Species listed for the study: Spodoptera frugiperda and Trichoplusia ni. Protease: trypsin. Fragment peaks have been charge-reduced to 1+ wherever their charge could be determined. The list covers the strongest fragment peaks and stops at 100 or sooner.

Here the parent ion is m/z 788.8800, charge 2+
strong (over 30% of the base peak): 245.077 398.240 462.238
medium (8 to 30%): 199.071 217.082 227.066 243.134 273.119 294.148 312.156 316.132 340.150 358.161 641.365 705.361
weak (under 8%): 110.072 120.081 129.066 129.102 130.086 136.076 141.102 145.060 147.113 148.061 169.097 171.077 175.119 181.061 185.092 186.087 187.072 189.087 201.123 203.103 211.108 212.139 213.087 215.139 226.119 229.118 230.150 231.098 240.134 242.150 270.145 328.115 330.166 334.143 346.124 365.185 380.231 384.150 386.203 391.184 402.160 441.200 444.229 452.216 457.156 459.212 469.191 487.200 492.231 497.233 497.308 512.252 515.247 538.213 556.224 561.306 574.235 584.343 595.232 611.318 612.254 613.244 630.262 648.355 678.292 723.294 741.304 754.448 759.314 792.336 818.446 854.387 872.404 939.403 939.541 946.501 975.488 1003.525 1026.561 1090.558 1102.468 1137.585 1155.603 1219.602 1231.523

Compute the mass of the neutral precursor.
Neutral mass = 2 × (m/z − 1.00728) = 1575.745 Da.

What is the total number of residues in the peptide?
15 residues.

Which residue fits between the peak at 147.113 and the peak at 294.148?
The difference is 147.035, which corresponds to methionine (M) with oxidation, residue mass 147.035.

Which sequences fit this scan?
#1 EDIESGQLGSVPAM[Oxidation]K (high)

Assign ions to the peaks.
y1-H2O at 129.102; y1-NH3 at 130.086; PA-CO internal at 141.102; SG internal at 145.060; y1 at 147.113; PA internal at 169.097; GQ internal at 186.087; DI-CO internal at 201.123; IE-CO internal at 215.139; a2 at 217.082; b2-H2O at 227.066; DI internal at 229.118; y2-CH4SO at 230.150; QL internal at 242.150; IE internal at 243.134; b2 at 245.077; SGQ internal at 273.119; y2 at 294.148; PAM[Oxidation] internal at 316.132; a3 at 330.166; b3-H2O at 340.150; b3 at 358.161; y3 at 365.185; SGQL internal at 386.203; y4-CH4SO at 398.240; ESGQ internal at 402.160; y4-H2O at 444.229; a4 at 459.212; y4 at 462.238; b4-H2O at 469.191; b4 at 487.200; y5-CH4SO at 497.308; b5-H2O at 556.224; y5 at 561.306; b5 at 574.235; y6-CH4SO at 584.343; b6-H2O at 613.244; y7-CH4SO at 641.365; y7 at 705.361; b7-H2O at 741.304; y8-CH4SO at 754.448; b7 at 759.314; y8 at 818.446; b8-H2O at 854.387; b8 at 872.404; y9 at 946.501; y10 at 1003.525; y11-CH4SO at 1026.561; y11 at 1090.558; y12-CH4SO at 1155.603; y12 at 1219.602

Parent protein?
Lariat debranching enzyme (LOC118272678, A0A9R0D9A3, Spodoptera frugiperda), residues 198 to 212 (shared; other genes: 1).

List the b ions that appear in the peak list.
b2, b3, b4, b5, b7 and b8.

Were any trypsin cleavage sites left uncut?
No.